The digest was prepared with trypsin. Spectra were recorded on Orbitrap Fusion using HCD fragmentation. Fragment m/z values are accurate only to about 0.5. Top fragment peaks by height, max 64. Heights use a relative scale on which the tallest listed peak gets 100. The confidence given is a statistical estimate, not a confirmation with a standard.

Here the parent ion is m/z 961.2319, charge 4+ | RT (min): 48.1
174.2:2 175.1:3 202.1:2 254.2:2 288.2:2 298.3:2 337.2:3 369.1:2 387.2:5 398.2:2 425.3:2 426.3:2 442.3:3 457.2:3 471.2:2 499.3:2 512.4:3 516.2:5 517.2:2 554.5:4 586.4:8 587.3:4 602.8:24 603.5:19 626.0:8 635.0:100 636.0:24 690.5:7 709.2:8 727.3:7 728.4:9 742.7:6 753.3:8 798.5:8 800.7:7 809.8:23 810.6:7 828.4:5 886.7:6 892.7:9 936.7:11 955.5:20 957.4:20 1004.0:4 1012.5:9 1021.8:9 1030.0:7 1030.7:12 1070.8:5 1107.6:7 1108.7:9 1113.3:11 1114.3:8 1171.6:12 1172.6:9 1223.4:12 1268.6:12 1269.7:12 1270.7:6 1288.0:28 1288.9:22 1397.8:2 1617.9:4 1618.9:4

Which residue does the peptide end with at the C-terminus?
Arginine [R].

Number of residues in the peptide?
The peptide is 36 residues long.

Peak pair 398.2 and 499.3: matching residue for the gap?
The match is threonine (T): gap 101.1, residue mass 101.0.

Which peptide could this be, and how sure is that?
NSPVTKTPPRDLPTIPGVTSPSSDEPPM[Oxidation]EASQSHLR
Chance of being right: 99%

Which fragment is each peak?
y11++ = 635.0; b25++ = 1288.0; b15++ = 809.8; y10 = 1171.6; y11 = 1268.6; b24++ = 1223.4; y11 isotope = 1269.7; y21++ or b22-H2O++ = 1113.3; b7 = 728.4; y16++ = 892.7; y10 isotope = 1172.6; y10++ = 586.4; y7 = 798.5; y6 = 727.3; b20++ = 1030.0; b17++ = 886.7; b15 = 1617.9; b15 isotope = 1618.9; y1 = 175.1; y4 = 512.4; y3 = 425.3; b5 = 499.3; a2 = 174.2; b2 = 202.1; y12 = 1397.8; b4 = 398.2; y2 = 288.2

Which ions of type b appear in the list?
b2, b4, b5, b7, b15, b17, b20, b24 and b25.

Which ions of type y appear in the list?
y1, y2, y3, y4, y6, y7, y10, y11, y12 and y16.

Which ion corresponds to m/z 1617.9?
m/z 1617.9 represents b15, namely the first 15 residues (NSPVTKTPPRDLPTI), charge 1+.

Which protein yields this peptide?
Eukaryotic translation initiation factor 4E-binding protein 1 (EIF4EBP1, Q13541), residues 64 to 99.